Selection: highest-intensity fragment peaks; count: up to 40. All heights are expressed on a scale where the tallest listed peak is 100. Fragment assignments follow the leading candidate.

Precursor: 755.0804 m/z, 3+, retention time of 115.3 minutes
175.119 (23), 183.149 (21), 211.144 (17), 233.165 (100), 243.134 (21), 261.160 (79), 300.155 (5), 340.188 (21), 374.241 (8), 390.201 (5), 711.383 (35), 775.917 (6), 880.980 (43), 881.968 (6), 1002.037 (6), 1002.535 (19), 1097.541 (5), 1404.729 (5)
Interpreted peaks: 175.119 -> y_1+; 183.149 -> int. PL-CO; 211.144 -> int. PL; 233.165 -> a_2+; 243.134 -> int. IE; 261.160 -> b_2+; 340.188 -> int. IEP; 374.241 -> b_3+; 711.383 -> y_13++; 775.917 -> y_14++; 880.980 -> y_16++; 1002.037 -> y_18++; 1404.729 -> y_13-NH3+
Suggested sequence: FIIEPLEPGFGYTIGNALRR (0.90)
Formula: C106H163N27O28; Calculated mass: 2262.2161 Da; Mass error: +1.4 ppm; Backbone bonds with an ion: 6 of 19; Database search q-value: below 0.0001; From protein: DNA-directed RNA polymerase subunit alpha (NMQ05_14460, A0ACD4B485); Measured neutral mass: 2262.219 Da

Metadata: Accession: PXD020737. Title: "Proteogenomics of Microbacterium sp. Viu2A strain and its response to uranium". Sample source (organism): Microbacterium sp. Protein digestion was performed with trypsin. Analysis was carried out on Q Exactive HF.